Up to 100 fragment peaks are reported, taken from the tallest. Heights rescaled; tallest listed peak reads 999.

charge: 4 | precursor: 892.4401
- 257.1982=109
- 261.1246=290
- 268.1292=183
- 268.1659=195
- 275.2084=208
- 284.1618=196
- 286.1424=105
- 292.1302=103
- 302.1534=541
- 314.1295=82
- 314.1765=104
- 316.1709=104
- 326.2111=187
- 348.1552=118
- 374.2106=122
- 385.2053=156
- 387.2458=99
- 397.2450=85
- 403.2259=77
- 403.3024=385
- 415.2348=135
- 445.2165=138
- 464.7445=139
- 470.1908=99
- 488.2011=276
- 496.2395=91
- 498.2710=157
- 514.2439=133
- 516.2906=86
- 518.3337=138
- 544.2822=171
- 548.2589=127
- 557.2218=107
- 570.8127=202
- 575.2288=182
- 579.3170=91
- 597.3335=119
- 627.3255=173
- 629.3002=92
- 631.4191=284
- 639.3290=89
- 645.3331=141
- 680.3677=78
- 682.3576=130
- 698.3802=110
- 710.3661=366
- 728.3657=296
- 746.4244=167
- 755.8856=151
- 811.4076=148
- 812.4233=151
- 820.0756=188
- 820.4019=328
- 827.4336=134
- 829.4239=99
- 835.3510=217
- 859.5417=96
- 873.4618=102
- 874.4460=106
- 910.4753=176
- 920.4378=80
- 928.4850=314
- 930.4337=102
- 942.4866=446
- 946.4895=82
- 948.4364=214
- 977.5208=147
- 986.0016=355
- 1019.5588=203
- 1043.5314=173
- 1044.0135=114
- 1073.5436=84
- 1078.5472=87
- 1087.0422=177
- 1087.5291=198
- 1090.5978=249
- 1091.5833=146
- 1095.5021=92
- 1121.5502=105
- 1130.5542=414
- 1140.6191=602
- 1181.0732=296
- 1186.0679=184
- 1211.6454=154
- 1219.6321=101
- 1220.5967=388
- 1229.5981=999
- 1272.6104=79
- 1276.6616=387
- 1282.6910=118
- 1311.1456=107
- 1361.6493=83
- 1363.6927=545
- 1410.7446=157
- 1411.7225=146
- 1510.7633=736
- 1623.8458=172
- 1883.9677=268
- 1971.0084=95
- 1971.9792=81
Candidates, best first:
  VMALETTVTYPTSSDSPYIFSGEAC[+57.0215]LDLDKKK, 99%
Calculated mass: 3565.7208 Da
Explained intensity: 61%
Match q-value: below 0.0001
Labelled peaks: y2-H2O at 257.1982; internal-YP at 261.1246; internal-PTS-H2O at 268.1292; y2 at 275.2084; internal-PTS at 286.1424; internal-FSG at 292.1302; b3 at 302.1534; internal-MAL at 316.1709; internal-SPY at 348.1552; internal-PYI at 374.2106; a4 at 387.2458; y3 at 403.3024; b4 at 415.2348; internal-MALE at 445.2165; internal-PTSSD at 488.2011; a5 at 516.2906; y4 at 518.3337; b5 at 544.2822; b6-H2O at 627.3255; y5 at 631.4191; b6 at 645.3331; y12++ at 682.3576; b7-H2O at 728.3657; y13++ at 755.8856; y14++ at 812.4233; y22+++ at 820.0756; b8-H2O at 827.4336; y7 at 859.5417; b9-H2O at 928.4850; y16++ at 942.4866; b9 at 946.4895; y17++ at 986.0016; y8 at 1019.5588; y18++ at 1043.5314; y19++ at 1087.0422; y9 at 1090.5978; y20-H2O++ at 1121.5502; y20++ at 1130.5542; y21++ at 1181.0732; y10 at 1219.6321; y22-H2O++ at 1220.5967; y22++ at 1229.5981; y11 at 1276.6616; y23++ at 1311.1456; y24++ at 1361.6493; y12 at 1363.6927; y13 at 1510.7633; y14 at 1623.8458; y16 at 1883.9677; y17 at 1971.0084

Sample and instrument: Sample origin: Bombyx mori. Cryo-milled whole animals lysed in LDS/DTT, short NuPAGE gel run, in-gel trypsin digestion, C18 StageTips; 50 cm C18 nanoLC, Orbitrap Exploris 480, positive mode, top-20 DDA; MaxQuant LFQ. The sample: material: whole animal; time: pupa, day 3 post-pupation; stage: pupa. Protease used: trypsin. Measured on Orbitrap Exploris 480 (HCD).